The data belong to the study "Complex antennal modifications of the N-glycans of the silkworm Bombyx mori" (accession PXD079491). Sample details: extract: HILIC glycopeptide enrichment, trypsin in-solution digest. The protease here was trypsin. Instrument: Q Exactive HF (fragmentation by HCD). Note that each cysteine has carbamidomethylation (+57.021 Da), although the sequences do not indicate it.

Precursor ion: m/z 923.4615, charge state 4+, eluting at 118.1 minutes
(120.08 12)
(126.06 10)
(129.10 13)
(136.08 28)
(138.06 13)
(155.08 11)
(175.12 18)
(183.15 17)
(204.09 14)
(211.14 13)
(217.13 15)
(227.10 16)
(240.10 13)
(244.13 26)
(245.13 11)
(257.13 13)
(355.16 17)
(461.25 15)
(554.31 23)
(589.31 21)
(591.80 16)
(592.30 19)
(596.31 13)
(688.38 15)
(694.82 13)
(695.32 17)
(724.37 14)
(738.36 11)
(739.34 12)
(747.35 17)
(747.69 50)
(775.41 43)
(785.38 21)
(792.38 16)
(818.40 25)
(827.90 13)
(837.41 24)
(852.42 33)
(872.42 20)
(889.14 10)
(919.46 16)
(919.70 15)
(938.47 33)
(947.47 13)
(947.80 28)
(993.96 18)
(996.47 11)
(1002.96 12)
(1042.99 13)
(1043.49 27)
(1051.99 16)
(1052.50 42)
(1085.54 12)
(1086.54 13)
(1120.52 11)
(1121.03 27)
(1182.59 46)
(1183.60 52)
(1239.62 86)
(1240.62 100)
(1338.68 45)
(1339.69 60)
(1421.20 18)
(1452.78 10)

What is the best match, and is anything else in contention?
LPEQQQQPGSQGQEHETTVHIVGPFYSVQSAQR
Conf.: very high, 99%
Runners-up: -

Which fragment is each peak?
1240.62: y11+i | 1239.62: y11 | 1339.69: y12+i | 1183.60: y10+i | 1182.59: y10 | 1338.68: y12 | 775.41: y7 | 938.47: y8 | 852.42: b7 | 136.08: imm Y | 1121.03: b20²⁺+i | 1043.49: b19-NH3²⁺ | 589.31: y5 | 592.30: y10²⁺+i | 993.96: b18-NH3²⁺ | 175.12: y1 | 183.15: a2 | 355.16: internal-PEQ | 747.35: b20³⁺ | 591.80: y10²⁺ | 1051.99: b19²⁺ | 227.10: internal-PE | 461.25: y4 | 688.38: y6 | 217.13: internal-PF-CO | 724.37: b6 | 257.13: internal-QQ | 1042.99: b19-H2O²⁺ | 211.14: b2 | 596.31: b5 | 1086.54: y9+i | 1085.54: y9 | 739.34: internal-PEQQQQ | 120.08: imm F | 1120.52: b20²⁺ | 245.13: internal-PF | 155.08: internal-PG

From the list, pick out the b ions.
b2, b5, b6, b7, b19 and b20.

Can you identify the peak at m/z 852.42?
mz=852.42; ion=b7; description=the first 7 residues (LPEQQQQ), charge 1+

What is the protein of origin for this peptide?
RRM domain-containing protein (A0A8R2HN38), residues 558 to 590 (shared; other genes: 6).